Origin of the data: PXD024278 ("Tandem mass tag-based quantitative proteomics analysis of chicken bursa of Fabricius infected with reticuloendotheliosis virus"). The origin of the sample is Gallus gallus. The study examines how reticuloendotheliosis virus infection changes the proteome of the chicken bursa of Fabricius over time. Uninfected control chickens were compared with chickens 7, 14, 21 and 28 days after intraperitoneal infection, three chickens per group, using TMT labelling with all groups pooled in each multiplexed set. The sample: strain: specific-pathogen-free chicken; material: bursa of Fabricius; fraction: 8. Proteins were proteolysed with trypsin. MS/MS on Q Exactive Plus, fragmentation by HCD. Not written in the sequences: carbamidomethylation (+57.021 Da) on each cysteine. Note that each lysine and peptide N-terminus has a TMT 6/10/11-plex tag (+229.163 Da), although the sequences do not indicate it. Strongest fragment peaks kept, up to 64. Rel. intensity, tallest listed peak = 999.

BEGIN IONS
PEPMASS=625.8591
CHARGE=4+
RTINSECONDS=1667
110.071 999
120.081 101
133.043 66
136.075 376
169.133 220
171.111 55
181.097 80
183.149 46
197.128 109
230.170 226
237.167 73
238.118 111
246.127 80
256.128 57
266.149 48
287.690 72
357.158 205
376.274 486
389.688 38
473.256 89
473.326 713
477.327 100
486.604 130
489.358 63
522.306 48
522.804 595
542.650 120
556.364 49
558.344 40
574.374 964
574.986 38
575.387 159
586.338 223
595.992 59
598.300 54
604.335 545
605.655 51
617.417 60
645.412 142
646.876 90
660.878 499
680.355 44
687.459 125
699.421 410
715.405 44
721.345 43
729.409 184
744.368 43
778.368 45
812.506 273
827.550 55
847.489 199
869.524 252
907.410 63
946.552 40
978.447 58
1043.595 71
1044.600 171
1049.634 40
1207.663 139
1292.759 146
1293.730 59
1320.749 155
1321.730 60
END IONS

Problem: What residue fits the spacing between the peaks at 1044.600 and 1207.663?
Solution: Gap of 163.063 observed, consistent with residue mass 163.063 for tyrosine (Y).

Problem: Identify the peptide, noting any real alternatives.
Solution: RPVIFSDYIHPVCLPTK (firm)

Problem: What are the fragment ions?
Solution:
m/z 110.07: imm(H)
m/z 120.08: imm(F)
m/z 133.04: imm(C(cam))
m/z 136.08: imm(Y)
m/z 169.13: internal PV-CO
m/z 197.13: internal PV
m/z 230.17: cleaved tag
m/z 287.69: y3++
m/z 357.16: internal PVC
m/z 376.27: y1
m/z 477.33: y2
m/z 486.60: b10+++
m/z 522.31: y7++
m/z 522.80: b7++
m/z 556.36: y3-H2O
m/z 574.37: y3
m/z 604.34: b8++
m/z 660.88: b9++
m/z 687.46: y4
m/z 729.41: b10++
m/z 847.49: y5
m/z 946.55: y6
m/z 1044.60: b7
m/z 1207.66: b8
m/z 1292.76: a9
m/z 1320.75: b9
Likely co-fragmented peptide: DQLLLGPTYATPK, 3+, precursor 625.70. Ions: b2 473.26, y2 473.33, b3 586.34, y4 645.41, b4 699.42, b5 812.51, b6 869.52